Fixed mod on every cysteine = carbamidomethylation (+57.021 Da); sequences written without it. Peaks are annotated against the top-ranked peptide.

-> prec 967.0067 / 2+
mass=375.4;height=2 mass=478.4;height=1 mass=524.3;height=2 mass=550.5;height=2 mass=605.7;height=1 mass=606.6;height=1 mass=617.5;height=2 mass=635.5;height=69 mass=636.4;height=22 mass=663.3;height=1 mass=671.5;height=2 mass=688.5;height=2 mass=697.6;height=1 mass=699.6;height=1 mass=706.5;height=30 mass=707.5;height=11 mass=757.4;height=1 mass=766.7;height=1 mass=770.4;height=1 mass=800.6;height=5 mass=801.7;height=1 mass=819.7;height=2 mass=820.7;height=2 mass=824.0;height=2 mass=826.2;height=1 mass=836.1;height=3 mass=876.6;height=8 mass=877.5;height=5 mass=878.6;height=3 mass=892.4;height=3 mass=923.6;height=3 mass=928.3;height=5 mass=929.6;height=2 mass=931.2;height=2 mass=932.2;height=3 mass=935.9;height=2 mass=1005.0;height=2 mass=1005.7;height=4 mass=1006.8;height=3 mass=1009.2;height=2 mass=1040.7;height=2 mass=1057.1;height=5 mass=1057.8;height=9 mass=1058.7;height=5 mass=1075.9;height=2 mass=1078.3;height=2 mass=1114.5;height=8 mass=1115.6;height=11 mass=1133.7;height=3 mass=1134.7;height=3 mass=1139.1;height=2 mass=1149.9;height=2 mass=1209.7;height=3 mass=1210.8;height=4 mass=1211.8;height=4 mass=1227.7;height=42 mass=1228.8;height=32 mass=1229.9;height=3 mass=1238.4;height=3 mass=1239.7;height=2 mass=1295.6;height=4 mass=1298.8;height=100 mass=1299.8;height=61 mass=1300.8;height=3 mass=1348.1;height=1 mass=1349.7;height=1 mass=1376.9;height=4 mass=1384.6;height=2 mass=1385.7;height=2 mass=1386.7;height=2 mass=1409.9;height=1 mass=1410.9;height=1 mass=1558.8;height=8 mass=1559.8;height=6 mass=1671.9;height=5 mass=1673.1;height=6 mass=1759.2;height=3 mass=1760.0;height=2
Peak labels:
- 375.4: y3 +LSR
- 635.5: y5 +PY
- 706.5: y6 +A
- 819.7: y7 +L
- 876.6: y8 +G
- 1005.7: y9 +E
- 1133.7: y10 +Q
- 800.6: b7
- 1057.8: b9 +QE
- 1114.5: b10 +G
- 1227.7: b11 +L
- 1298.8: b12 +A
- 1558.8: b14 +PY
- 1671.9: b15 +L
- 1759.2: b16 +S
- 688.5: y6-H2O
- 1115.6: y10-H2O
- 1040.7: b9-NH3
- 1209.7: b11-H2O
- 1210.8: b11-NH3
- 636.4: y5 13C
- 707.5: y6 13C
- 820.7: y7 13C
- 877.5: y8 13C
- 1006.8: y9 13C
- 1058.7: b9 13C
- 1134.7: y10 13C
- 1228.8: b11 13C
- 1299.8: b12 13C
- 1559.8: b14 13C
- 1673.1: b15 13C
- 1760.0: b16 13C
Ranked matches:
1. [Delta:H(2)C(2)]-AALELFEQEGLAPYLSR: 90%
Matched intensity: 83% | Residues the ladder does not order: A1-E7, P13-Y14

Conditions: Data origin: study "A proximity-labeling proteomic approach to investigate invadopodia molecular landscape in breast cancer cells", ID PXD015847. In terms of species, the sample is from Homo sapiens. BioID proximity biotinylation was used to map the in-cell neighbours of the invadopodia protein Tks5 in MDA-MB-231 breast cancer cells seeded on gelatin. Biotinylated proteins captured from cells expressing full-length Tks5-BirA*, PX-domain-deleted Tks5-BirA* (short form, not localized to invadopodia) or BirA* alone were compared by label-free quantification, with biological duplicates each injected three times. Experimental condition: strain: MDA-MB-231; material: cells; extract: avidin pulldown of biotinylated proteins. Protease for the digest: trypsin. The measurements were made on LTQ Orbitrap Velos. MS2 resolution: low (0.5 m/z tolerance).